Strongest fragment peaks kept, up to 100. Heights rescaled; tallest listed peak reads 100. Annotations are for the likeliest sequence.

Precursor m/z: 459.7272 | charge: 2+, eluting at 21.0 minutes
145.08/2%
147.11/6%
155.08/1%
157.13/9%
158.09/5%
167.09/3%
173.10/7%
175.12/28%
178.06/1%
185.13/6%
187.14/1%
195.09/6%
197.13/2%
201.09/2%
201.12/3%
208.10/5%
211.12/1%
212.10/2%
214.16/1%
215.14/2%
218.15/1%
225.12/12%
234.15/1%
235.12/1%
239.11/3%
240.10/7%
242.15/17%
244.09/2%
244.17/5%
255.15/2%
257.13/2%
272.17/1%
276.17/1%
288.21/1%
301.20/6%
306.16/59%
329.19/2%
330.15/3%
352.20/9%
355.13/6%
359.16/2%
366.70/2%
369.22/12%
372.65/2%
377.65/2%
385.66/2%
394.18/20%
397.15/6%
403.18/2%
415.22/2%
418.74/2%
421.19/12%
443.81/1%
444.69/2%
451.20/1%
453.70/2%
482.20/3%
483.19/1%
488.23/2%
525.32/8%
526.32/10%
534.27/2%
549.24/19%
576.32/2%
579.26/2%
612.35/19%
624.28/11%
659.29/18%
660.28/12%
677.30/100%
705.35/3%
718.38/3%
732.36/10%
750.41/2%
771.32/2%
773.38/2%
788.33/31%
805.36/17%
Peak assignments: 677.30 -> y5+, 306.16 -> y2+, 788.33 -> y6-NH3+, 175.12 -> y1+, 394.18 -> y6-H2O++, 549.24 -> y4+, 805.36 -> y6+, 242.15 -> b2+, 225.12 -> b2-NH3+, 421.19 -> y3+, 660.28 -> y5-NH3+, 352.20 -> b3-H2O+, 158.09 -> y1-NH3+, 330.15 -> y5-H2O++, 244.09 -> internal QD, 403.18 -> y6++, 257.13 -> internal QQ, 214.16 -> a2+
Best match: LQQQDMR - 99%
Error: +1.0 ppm; Backbone bonds with an ion: 6 of 6; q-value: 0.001; Precursor neutral mass: 917.440 Da; Residues the ladder does not order: none
Further peaks fit a co-eluting peptide: HGSDLNHSGVPPR, 3+, precursor 458.23. Ions: 195.09 -> b2+, 272.17 -> y2+, 369.22 -> y3+, 397.15 -> b4+, 525.32 -> y5+, 612.35 -> y6+, 624.28 -> b6+

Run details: The specimen is from Arabidopsis thaliana. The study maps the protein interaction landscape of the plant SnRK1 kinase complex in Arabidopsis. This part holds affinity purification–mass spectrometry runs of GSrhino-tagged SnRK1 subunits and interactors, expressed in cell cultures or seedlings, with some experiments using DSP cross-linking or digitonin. The protease used was trypsin.